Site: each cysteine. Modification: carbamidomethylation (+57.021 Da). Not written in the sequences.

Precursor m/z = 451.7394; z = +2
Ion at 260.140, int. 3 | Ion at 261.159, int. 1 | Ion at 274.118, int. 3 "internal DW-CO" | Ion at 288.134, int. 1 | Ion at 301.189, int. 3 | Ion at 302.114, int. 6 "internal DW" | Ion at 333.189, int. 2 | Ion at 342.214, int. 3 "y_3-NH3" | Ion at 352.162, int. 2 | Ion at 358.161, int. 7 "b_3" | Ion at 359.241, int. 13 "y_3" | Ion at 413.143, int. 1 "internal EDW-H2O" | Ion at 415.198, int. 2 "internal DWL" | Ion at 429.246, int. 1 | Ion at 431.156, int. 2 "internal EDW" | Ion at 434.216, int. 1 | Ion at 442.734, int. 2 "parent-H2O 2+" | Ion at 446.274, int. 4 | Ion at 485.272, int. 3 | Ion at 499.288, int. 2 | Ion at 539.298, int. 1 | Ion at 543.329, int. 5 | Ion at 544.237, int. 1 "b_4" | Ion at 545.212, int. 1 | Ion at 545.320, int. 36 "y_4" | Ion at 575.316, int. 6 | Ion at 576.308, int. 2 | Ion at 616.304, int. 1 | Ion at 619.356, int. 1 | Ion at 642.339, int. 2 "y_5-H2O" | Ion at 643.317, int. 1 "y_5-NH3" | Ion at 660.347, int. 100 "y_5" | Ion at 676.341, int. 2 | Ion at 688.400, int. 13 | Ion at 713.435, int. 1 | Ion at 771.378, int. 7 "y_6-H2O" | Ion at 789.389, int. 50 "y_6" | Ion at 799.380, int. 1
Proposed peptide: LEDWLAR
How sure: near certain, 99%
Other candidates: none close
PTMs: none
Elemental formula: C41H63N11O12
Calculated mass: 901.4658 Da
Precursor error: -1.7 ppm
Matched intensity: 80%
Bonds covered: 4 of 6
Protein match: Glyoxalase (MXAN_2224, Q1DA78)
Position in protein: 256-262
Taxon: Myxococcus xanthus
Residues the ladder does not order: L5-R7

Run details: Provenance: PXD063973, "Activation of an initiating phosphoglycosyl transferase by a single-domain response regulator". The analysed material came from Myxococcus xanthus DK 1622. Conditions of this sample: strain: DK1622 background; material: cells. Proteins were cut into peptides with trypsin. Instrument: Orbitrap Exploris 480, HCD.